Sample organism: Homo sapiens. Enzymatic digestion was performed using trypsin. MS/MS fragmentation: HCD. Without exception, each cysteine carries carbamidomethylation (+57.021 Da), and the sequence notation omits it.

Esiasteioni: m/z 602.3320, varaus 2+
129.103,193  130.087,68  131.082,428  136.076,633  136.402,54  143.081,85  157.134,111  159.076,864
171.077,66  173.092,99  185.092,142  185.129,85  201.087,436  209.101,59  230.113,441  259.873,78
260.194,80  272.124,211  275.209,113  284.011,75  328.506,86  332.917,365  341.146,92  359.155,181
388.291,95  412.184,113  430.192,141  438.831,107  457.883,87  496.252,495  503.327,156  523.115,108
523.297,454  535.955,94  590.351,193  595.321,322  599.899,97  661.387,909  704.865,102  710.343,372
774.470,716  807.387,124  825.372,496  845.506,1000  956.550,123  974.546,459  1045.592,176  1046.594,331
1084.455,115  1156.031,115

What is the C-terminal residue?
That is lysine (K).

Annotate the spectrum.
275.209 → y2 +KK
388.291 → y3 +L
590.351 → y5 +SD
661.387 → y6 +A
774.470 → y7 +L
845.506 → y8 +A
974.546 → y9 +Q(deam)
1045.592 → y10 +A
523.297 → y10 2+
159.076 → b2 +SA
230.113 → b3 +A
359.155 → b4 +Q(deam)
430.192 → b5 +A
129.103 → y1-H2O
130.087 → y1-NH3
341.146 → b4-H2O
412.184 → b5-H2O
131.082 → a2
143.081 → int(AA)
157.134 → int(AL-CO)
173.092 → int(AQ(deam)-CO)
185.129 → int(AL)
201.087 → int(AQ(deam))
272.124 → int(AAQ(deam))

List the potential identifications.
  SAAQ(deam)ALASDLKK | firm, 99%